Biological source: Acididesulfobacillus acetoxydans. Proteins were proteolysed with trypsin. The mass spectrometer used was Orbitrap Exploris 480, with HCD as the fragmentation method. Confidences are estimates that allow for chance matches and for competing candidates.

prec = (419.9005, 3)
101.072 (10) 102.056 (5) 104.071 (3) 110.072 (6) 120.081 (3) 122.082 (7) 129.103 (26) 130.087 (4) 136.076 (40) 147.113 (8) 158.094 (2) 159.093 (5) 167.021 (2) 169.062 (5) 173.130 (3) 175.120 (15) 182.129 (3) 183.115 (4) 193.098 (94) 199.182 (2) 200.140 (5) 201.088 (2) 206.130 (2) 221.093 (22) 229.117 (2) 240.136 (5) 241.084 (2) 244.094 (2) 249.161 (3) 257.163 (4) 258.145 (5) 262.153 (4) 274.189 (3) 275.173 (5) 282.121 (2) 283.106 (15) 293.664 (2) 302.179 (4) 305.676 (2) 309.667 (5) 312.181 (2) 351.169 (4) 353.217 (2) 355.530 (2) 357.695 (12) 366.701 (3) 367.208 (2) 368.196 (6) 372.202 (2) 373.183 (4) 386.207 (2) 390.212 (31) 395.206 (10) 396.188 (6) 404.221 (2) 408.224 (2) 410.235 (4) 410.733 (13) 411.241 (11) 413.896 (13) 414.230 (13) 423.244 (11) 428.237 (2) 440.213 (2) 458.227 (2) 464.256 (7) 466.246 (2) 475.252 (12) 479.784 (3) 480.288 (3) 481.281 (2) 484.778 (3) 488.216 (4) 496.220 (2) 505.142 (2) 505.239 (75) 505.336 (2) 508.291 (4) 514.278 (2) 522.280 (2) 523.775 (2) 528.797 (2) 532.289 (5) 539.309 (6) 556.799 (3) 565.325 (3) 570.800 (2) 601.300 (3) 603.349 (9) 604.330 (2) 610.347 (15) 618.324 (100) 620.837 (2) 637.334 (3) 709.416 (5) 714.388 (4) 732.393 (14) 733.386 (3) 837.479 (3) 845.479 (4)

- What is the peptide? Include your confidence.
  QGNLIEKAEQK
Est. probability: 0.99
Other possibilities: none

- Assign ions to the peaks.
  a1 = 101.072, imm. E = 102.056, y1-H2O = 129.103, y1-NH3 = 130.087, y1 = 147.113, a2 = 158.094, b2-NH3 = 169.062, y2-H2O = 257.163, y2-NH3 = 258.145, y2 = 275.173, b3-H2O = 282.121, b3-NH3 = 283.106, y5-NH3 2+ = 293.664, y5 2+ = 302.179, y6-H2O 2+ = 357.695, y6 2+ = 366.701, y3-H2O = 386.207, b4-H2O = 395.206, b4-NH3 = 396.188, y3 = 404.221, p-H2O 3+ = 413.896, p-NH3 3+ = 414.230, y7 2+ = 423.244, y4-NH3 = 458.227, y4 = 475.252, y8 2+ = 479.784, y8 2+ isotope = 480.288, b5-H2O = 508.291, y10-NH3 2+ = 556.799, y10 2+ = 565.325, y5 = 603.349, b6-H2O = 637.334, y6-H2O = 714.388, y6 = 732.393, y7 = 845.479